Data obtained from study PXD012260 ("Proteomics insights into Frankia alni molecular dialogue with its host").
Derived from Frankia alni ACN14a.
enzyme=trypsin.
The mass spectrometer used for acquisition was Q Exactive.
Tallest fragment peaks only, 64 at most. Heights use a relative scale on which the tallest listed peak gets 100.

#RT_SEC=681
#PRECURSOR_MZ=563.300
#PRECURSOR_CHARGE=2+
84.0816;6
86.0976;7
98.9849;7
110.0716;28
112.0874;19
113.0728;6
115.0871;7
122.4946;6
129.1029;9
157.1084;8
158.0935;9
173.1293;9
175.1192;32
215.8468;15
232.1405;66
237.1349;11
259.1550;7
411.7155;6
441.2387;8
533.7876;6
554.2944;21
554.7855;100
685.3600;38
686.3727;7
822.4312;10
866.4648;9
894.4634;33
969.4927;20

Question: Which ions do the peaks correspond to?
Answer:
ion	m/z
immonium H	110.0716
immonium R-NH3	112.0874
y1-H2O	157.1084
y1-NH3	158.0935
y1	175.1192
y2	232.1405
y8 2+	411.7155
b3	441.2387
p-H2O 2+	554.2944
p-NH3 2+	554.7855
y7	685.3600
y8	822.4312
a8	866.4648
b8	894.4634
y9	969.4927

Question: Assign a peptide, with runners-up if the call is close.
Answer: RFHPAGVEGR
Est. probability: 99%

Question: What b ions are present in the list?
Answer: b3 and b8.

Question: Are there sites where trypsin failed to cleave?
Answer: Missed after R1; count 1.

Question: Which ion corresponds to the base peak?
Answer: That's p-NH3 2+ at m/z 554.7855, in other words the whole peptide after loss of ammonia.